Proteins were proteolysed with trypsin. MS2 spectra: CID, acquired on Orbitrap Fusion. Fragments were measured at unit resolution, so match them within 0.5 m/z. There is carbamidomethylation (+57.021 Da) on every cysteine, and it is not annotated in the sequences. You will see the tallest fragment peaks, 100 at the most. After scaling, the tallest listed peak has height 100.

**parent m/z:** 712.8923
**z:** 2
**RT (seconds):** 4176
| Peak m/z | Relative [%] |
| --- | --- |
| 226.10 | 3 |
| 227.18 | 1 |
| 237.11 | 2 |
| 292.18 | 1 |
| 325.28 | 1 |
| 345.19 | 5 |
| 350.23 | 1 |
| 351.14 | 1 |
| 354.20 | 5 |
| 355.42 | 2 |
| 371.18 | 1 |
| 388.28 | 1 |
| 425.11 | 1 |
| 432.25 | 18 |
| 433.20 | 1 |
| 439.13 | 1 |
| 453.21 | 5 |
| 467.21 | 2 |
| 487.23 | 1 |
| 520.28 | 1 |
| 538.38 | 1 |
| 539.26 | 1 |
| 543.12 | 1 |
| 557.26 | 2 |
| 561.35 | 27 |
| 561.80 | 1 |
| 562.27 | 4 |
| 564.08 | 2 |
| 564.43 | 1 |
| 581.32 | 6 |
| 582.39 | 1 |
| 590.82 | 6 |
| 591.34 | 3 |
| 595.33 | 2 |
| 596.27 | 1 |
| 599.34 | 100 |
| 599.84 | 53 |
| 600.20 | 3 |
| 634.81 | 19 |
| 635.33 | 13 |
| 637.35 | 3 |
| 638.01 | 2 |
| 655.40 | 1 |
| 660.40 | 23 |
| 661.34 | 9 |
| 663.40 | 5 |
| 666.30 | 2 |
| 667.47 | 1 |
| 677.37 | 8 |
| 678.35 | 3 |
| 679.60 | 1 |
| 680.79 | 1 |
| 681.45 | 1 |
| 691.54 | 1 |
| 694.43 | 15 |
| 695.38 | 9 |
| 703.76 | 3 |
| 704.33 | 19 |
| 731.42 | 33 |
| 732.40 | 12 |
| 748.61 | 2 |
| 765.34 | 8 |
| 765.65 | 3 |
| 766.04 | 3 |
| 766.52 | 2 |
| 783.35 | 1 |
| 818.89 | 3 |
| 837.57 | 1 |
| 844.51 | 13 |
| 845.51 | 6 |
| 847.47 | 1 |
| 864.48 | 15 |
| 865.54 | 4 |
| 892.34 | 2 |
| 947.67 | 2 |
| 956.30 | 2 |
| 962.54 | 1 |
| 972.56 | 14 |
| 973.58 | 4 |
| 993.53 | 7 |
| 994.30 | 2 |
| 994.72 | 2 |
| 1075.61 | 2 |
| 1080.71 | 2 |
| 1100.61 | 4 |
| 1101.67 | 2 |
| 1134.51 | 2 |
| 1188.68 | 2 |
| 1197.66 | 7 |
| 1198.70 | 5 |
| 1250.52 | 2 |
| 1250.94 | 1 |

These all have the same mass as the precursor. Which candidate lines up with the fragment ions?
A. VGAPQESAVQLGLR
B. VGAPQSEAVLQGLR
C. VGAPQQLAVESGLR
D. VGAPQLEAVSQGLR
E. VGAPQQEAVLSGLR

VGAPQQLAVESGLR, labeled C.

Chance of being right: 0.99
Fragment ions: 345.19 -> y3+, 432.25 -> y4+, 433.20 -> y4+ isotope, 453.21 -> b5+, 561.35 -> y5+, 581.32 -> b6+, 582.39 -> b6+ isotope, 599.34 -> y11++, 634.81 -> y12++, 660.40 -> y6+, 661.34 -> y6+ isotope, 663.40 -> y13++, 677.37 -> b7-NH3+, 678.35 -> b7-NH3+ isotope, 694.43 -> b7+, 695.38 -> b7+ isotope, 731.42 -> y7+, 732.40 -> y7+ isotope, 765.34 -> b8+, 844.51 -> y8+, 845.51 -> y8+ isotope, 864.48 -> b9+, 865.54 -> b9+ isotope, 972.56 -> y9+, 973.58 -> y9+ isotope, 993.53 -> b10+, 1100.61 -> y10+, 1101.67 -> y10+ isotope, 1197.66 -> y11+, 1198.70 -> y11+ isotope